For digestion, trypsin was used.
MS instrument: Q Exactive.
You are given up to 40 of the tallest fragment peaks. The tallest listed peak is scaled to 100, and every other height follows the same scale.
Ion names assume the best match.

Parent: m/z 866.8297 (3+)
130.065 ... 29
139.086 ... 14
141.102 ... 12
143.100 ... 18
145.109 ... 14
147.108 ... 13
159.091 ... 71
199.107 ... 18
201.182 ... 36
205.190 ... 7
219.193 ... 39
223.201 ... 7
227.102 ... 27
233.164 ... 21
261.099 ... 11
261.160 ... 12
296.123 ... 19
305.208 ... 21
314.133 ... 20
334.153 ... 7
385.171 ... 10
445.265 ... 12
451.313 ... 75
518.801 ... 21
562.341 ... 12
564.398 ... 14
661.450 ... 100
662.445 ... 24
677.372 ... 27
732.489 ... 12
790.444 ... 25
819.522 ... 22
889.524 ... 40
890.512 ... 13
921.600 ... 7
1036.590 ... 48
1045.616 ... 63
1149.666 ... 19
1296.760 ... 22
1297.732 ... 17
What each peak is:
  451.31 y(1)+
  564.40 y(2)+
  661.45 y(3)+
  732.49 y(4)+
  819.52 y(5)+
  1045.62 y(7)+
  562.34 b(2)+
  677.37 b(3)+
  790.44 b(4)+
  889.52 b(5)+
  445.27 b(5)++
  1036.59 b(6)+
  518.80 b(6)++
  1149.67 b(7)+
  1296.76 b(8)+
  199.11 PE-CO internal
  227.10 PE internal
  233.16 FI-CO internal
  261.16 FI internal
  296.12 PES-H2O internal
  314.13 PES internal
  334.15 FW internal
  385.17 APES internal
  159.09 immonium W
  305.21 cleaved tag
Top candidate: K(itraq8)EDLVFIFWAPESAPLK(itraq8) (0.90); alternatively (itraq8)-KEDLVFIFWAPESAPLK(itraq8) (0.10)
Modifications: an iTRAQ 8-plex tag on K1 and an iTRAQ 8-plex tag on K17 | Chemical formula: C111[13C]14H192N26[15N]2O31 | Monoisotopic mass: 2597.4719 Da | Error: -1.8 ppm | Bond coverage: 13 of 16 | Observed mass: 2597.467 Da